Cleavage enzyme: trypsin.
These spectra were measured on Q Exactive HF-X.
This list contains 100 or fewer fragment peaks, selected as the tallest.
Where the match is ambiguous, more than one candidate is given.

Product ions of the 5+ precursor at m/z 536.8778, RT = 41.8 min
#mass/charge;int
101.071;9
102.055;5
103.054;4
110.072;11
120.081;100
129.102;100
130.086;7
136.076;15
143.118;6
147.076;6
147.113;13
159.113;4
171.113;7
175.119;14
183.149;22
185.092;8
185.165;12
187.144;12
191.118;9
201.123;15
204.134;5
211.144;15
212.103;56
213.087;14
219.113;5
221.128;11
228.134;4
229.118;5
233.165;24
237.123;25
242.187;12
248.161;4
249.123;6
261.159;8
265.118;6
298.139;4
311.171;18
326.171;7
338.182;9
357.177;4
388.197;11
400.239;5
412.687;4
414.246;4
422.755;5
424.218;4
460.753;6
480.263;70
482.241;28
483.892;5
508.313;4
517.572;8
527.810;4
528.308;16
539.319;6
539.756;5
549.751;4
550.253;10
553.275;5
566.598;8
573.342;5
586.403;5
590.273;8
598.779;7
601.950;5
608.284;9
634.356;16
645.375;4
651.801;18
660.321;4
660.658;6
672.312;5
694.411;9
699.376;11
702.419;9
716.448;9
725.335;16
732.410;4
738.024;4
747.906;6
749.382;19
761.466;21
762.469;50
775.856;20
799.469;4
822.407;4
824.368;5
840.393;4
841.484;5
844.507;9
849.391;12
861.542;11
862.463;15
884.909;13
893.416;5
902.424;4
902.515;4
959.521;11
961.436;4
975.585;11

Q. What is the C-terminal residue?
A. That is arginine (R).

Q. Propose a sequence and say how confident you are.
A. FLLKAEPLAFTFSHDYRGSTSHR
Probability: 99%

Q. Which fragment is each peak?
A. 175.12 [y1 +R], 482.24 [y8++], 539.76 [y9++ +D], 608.28 [y10++ +H], 651.80 [y11++ +S], 725.34 [y12++ +F], 483.89 [y12+++], 775.86 [y13++ +T], 517.57 [y13+++], 849.39 [y14++ +F], 566.60 [y14+++], 884.91 [y15++ +A], 590.27 [y15+++], 660.32 [y17+++ +PL], 261.16 [b2 +FL], 702.42 [b6], 799.47 [b7 +P], 400.24 [b7++], 840.39 [y14-H2O++], 233.17 [a2], 298.14 [int. AEP], 102.06 [imm(E)], 110.07 [imm(H)], 120.08 [imm(F)], 136.08 [imm(Y)], 660.66 [y17+++ 13C]

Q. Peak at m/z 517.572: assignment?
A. m/z 517.572 is due to y13+++, that is, the last 13 residues (TFSHDYRGSTSHR), charge 3+.

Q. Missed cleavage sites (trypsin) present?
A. Cleavage was missed after K4 and R17, for a total of 2.

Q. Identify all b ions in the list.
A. b2, b6 and b7.